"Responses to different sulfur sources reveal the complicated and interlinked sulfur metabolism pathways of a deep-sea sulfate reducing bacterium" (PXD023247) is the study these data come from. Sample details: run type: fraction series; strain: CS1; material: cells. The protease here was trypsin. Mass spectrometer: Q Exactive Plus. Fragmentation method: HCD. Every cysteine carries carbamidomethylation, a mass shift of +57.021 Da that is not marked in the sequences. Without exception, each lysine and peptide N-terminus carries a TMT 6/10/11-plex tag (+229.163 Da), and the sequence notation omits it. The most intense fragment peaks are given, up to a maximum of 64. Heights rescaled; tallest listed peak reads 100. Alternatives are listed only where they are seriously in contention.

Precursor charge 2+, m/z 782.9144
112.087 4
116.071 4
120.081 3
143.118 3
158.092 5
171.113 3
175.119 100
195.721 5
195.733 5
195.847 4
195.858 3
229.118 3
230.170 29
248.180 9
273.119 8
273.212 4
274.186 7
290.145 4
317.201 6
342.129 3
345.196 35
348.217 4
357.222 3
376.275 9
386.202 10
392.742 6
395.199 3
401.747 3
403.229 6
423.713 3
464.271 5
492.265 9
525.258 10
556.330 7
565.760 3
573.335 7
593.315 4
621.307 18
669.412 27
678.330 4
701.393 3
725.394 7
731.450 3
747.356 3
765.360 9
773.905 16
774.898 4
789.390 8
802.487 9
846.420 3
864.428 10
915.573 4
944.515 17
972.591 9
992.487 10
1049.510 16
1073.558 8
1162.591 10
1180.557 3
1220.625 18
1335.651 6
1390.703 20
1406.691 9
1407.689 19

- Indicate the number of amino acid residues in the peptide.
  Residues: 12.

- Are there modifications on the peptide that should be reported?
  Negative.

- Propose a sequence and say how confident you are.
  DFEGSVQGILDR - 99%

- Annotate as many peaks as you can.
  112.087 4 immonium R-NH3
116.071 4 n/a
120.081 3 immonium F
143.118 3 int. GI-CO
158.092 5 y1-NH3
171.113 3 int. GI
175.119 100 y1
195.721 5 n/a
195.733 5 n/a
195.847 4 n/a
195.858 3 n/a
229.118 3 int. LD
230.170 29 cleaved tag
248.180 9 n/a
273.119 8 y2-NH3
273.212 4 n/a
274.186 7 n/a
290.145 4 y2
317.201 6 a1
342.129 3 n/a
345.196 35 b1
348.217 4 n/a
357.222 3 n/a
376.275 9 n/a
386.202 10 y3-NH3
392.742 6 n/a
395.199 3 n/a
401.747 3 n/a
403.229 6 y3
423.713 3 n/a
464.271 5 a2
492.265 9 b2
525.258 10 n/a
556.330 7 n/a
565.760 3 n/a
573.335 7 y5
593.315 4 a3
621.307 18 b3
669.412 27 n/a
678.330 4 b4
701.393 3 y6
725.394 7 n/a
731.450 3 n/a
747.356 3 b5-H2O
765.360 9 b5
773.905 16 precursor-H2O++
774.898 4 n/a
789.390 8 n/a
802.487 9 n/a
846.420 3 b6-H2O
864.428 10 b6
915.573 4 n/a
944.515 17 y9
972.591 9 n/a
992.487 10 b7
1049.510 16 b8
1073.558 8 y10
1162.591 10 b9
1180.557 3 n/a
1220.625 18 y11
1335.651 6 n/a
1390.703 20 b11
1406.691 9 n/a
1407.689 19 n/a

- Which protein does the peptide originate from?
  L-glutamate gamma-semialdehyde dehydrogenase (pruA, A0A6P1ZER8), residues 213 to 224.

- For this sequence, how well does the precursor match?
  Calculated m/z: 782.9121; error: +3.0 ppm.